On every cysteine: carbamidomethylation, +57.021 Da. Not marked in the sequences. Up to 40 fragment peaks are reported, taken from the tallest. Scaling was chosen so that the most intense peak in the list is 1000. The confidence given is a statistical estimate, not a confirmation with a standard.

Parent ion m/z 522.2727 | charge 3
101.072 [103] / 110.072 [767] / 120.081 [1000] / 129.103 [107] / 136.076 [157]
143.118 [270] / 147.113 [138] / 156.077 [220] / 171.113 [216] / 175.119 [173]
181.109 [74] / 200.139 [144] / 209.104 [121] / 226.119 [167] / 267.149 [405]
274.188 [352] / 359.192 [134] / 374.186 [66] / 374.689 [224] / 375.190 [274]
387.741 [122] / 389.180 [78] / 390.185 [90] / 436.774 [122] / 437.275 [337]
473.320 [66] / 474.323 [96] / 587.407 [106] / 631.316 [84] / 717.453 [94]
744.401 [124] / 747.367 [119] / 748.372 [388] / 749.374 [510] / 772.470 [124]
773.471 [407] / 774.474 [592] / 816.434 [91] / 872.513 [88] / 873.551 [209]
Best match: HAFSLHQLQNDVR, 0.90
Calculated monoisotopic mass: 1563.7906 Da | Precursor mass error: +3.6 ppm | Cleavages seen: 5 of 12 | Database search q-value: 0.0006 | Neutral mass: 1563.796 Da
What each peak is:
101.072 [103] (imm. Q) / 110.072 [767] (imm. H) / 120.081 [1000] (imm. F) / 129.103 [107] (?) / 136.076 [157] (?)
143.118 [270] (?) / 147.113 [138] (?) / 156.077 [220] (?) / 171.113 [216] (?) / 175.119 [173] (y1+)
181.109 [74] (a2+) / 200.139 [144] (?) / 209.104 [121] (b2+) / 226.119 [167] (?) / 267.149 [405] (?)
274.188 [352] (y2+) / 359.192 [134] (?) / 374.186 [66] (?) / 374.689 [224] (?) / 375.190 [274] (?)
387.741 [122] (?) / 389.180 [78] (?) / 390.185 [90] (?) / 436.774 [122] (?) / 437.275 [337] (?)
473.320 [66] (?) / 474.323 [96] (?) / 587.407 [106] (?) / 631.316 [84] (y5+) / 717.453 [94] (?)
744.401 [124] (y6+) / 747.367 [119] (?) / 748.372 [388] (?) / 749.374 [510] (?) / 772.470 [124] (?)
773.471 [407] (?) / 774.474 [592] (?) / 816.434 [91] (?) / 872.513 [88] (?) / 873.551 [209] (?)

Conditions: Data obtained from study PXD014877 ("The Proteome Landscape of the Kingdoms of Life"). The sample: organism: Gallus gallus; fraction: high-pH fraction 7. The digestion used trypsin. Peptides were fragmented with HCD and the spectra were recorded on Q Exactive.